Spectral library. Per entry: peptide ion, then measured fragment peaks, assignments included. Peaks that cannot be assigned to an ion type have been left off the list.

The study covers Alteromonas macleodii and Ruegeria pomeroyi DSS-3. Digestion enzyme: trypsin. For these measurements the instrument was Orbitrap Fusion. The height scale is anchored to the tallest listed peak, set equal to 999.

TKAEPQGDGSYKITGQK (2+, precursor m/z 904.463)
212.14 76 (b2-H2O)
226.12 103 (int. PQ)
230.15 331 (b2)
283.18 186 (b3-H2O)
301.19 205 (b3)
329.18 64 (int. KAE)
332.19 208 (y3)
398.17 70 (int. PQGD)
412.22 209 (b4-H2O)
430.23 626 (b4)
433.24 525 (y4)
546.32 115 (y5)
655.33 67 (b6)
680.85 106 (y13-H2O++)
689.85 470 (y13++)
745.37 102 (y14-H2O++)
827.38 109 (b8)
895.45 95 (p-H2O++)
981.53 220 (y9)
1153.58 211 (y11)
1360.69 97 (y13-H2O)
1378.70 999 (y13)
1578.79 90 (y15)
Probability correct: 0.99

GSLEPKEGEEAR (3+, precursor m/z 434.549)
158.09 178 (y1-NH3)
159.08 47 (int. EG-CO)
169.06 51 (int. EG-H2O)
173.09 42 (int. EA-CO)
173.13 200 (int. SL-CO)
175.12 671 (y1)
187.07 40 (int. EG)
201.09 51 (int. EA)
201.12 135 (int. SL)
215.14 290 (int. LE-CO)
226.16 280 (int. PK)
240.13 364 (b3-H2O)
243.13 68 (int. LE)
246.16 485 (y2)
258.15 62 (b3)
355.20 69 (int. EPK)
375.20 186 (y3)
401.19 51 (y7-NH3++)
409.70 296 (y7++)
444.21 52 (int. KEGE)
449.22 68 (y8-H2O++)
449.71 61 (y8-NH3++)
458.23 999 (y8++)
504.24 42 (y4)
513.75 531 (y9-H2O++)
561.26 493 (y5)
672.29 70 (y6-H2O)
690.31 879 (y6)
818.40 250 (y7)
915.45 148 (y8)
Probability correct: 0.99

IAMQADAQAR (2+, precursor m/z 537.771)
157.13 332 (a2)
158.09 27 (y1-NH3)
175.09 87 (int. AM-CO)
175.12 150 (y1)
185.13 508 (b2)
187.07 20 (int. AD)
200.10 56 (int. QA)
203.08 62 (int. AM)
229.13 37 (y2-NH3)
246.16 94 (y2)
260.11 251 (int. MQ)
315.13 34 (int. QAD)
316.17 36 (b3)
331.14 103 (int. AMQ)
357.19 29 (y3-NH3)
371.18 190 (y7-H2O++)
374.21 80 (y3)
380.19 30 (y7++)
386.17 42 (int. QADA)
402.18 29 (int. AMQA)
437.20 37 (y8-NH3++)
445.25 600 (y4)
445.71 40 (y8++)
543.25 27 (y5-NH3)
560.28 397 (y5)
614.29 25 (y6-NH3)
631.31 999 (y6)
741.36 66 (y7-H2O)
742.35 263 (y7-NH3)
759.37 675 (y7)
873.39 29 (y8-NH3)
890.41 523 (y8)
944.43 41 (y9-NH3)
961.45 364 (y9)
Probability correct: 0.99

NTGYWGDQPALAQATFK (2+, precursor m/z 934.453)
159.09 362 (imm. W)
169.10 91 (int. PA)
188.10 133 (a2)
198.09 106 (b2-H2O)
199.07 108 (b2-NH3)
200.10 51 (int. AQ)
216.10 999 (b2)
255.11 204 (b3-H2O)
273.12 498 (b3)
282.18 73 (int. PAL)
294.18 150 (y2)
313.19 47 (int. LAQ)
350.15 66 (int. YW)
353.22 58 (int. PALA)
359.13 93 (int. WGD)
395.23 149 (y3)
407.17 51 (int. GYW)
408.19 219 (a4)
418.17 52 (b4-H2O)
436.18 195 (b4)
466.27 200 (y4)
481.28 86 (int. PALAQ)
487.19 84 (int. WGDQ)
552.31 79 (int. PALAQA)
605.23 68 (b5-NH3)
622.26 104 (b5)
665.36 297 (y6)
679.28 45 (b6)
778.44 122 (y7)
849.48 69 (y8)
929.51 46 (y9-NH3)
946.53 852 (y9)
1056.58 47 (y10-H2O)
1057.57 175 (y10-NH3)
1074.60 121 (y10)
1189.62 112 (y11)
1246.64 521 (y12)
1432.72 283 (y13)
1433.72 310 (y13 13C)
1652.82 45 (y15)
Probability correct: 0.99

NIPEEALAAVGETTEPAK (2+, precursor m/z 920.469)
169.10 64 (int. PA)
199.11 323 (int. PE-CO)
200.14 999 (a2)
201.09 56 (int. EA)
218.15 89 (y2)
227.10 698 (int. PE)
228.13 185 (b2)
297.19 55 (a3)
298.14 43 (int. EPA)
315.20 871 (y3)
328.15 52 (int. TEP)
330.13 83 (int. EEA)
356.14 848 (int. PEE)
399.19 51 (int. TEPA)
426.23 90 (y4-H2O)
427.18 854 (int. PEEA)
444.25 86 (y4)
540.27 293 (int. PEEAL)
545.29 108 (y5)
611.30 266 (int. PEEALA)
637.28 54 (b6-NH3)
646.34 158 (y6)
654.32 114 (b6)
767.39 61 (b7)
775.38 94 (y7)
806.91 91 (y16++)
807.41 114 (y16++ 13C)
832.40 811 (y8)
838.43 64 (b8)
931.47 447 (y9)
1002.51 679 (y10)
1073.55 799 (y11)
1186.63 342 (y12)
1257.67 204 (y13)
1386.71 188 (y14)
1612.81 395 (y16)
1613.81 436 (y16 13C)
Probability correct: 0.99